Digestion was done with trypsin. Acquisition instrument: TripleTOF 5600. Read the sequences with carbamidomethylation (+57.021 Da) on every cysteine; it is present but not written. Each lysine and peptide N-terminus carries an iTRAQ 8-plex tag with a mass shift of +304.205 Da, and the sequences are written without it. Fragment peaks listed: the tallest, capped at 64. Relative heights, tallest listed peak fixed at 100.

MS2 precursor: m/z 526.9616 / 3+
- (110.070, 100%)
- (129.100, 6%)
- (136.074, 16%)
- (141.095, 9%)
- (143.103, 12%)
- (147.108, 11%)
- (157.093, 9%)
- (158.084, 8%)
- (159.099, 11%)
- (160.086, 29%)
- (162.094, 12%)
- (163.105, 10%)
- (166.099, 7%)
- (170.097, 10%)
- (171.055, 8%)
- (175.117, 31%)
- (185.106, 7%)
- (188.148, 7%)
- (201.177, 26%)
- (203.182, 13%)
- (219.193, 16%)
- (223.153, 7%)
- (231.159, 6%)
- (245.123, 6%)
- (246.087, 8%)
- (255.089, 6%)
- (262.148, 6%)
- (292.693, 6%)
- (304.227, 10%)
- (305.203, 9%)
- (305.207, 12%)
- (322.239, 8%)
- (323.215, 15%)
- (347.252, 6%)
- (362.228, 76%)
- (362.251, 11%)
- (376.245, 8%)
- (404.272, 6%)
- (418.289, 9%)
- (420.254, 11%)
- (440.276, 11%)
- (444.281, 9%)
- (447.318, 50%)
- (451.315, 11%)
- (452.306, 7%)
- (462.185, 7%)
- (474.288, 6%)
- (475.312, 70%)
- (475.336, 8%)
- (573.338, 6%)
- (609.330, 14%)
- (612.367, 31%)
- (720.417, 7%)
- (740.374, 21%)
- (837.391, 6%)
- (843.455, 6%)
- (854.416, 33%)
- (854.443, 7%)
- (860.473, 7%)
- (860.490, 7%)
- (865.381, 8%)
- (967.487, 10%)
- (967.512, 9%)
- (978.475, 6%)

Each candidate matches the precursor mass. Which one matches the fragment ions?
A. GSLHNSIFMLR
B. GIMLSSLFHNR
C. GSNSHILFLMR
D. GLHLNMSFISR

Option D. Matches among the b and y ions: 3 for A, 4 for B, 3 for C and 10 for D.

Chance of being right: 0.99
Peak labels: 110.070 (imm(H)) | 175.117 (y1) | 245.123 (y2-NH3) | 246.087 (internal-NM) | 262.148 (y2) | 305.207 (tag ion) | 362.228 (b1) | 420.254 (b5²⁺) | 447.318 (a2) | 475.312 (b2) | 609.330 (y5) | 612.367 (b3) | 740.374 (y6) | 837.391 (y7-NH3) | 854.416 (y7) | 967.512 (y8)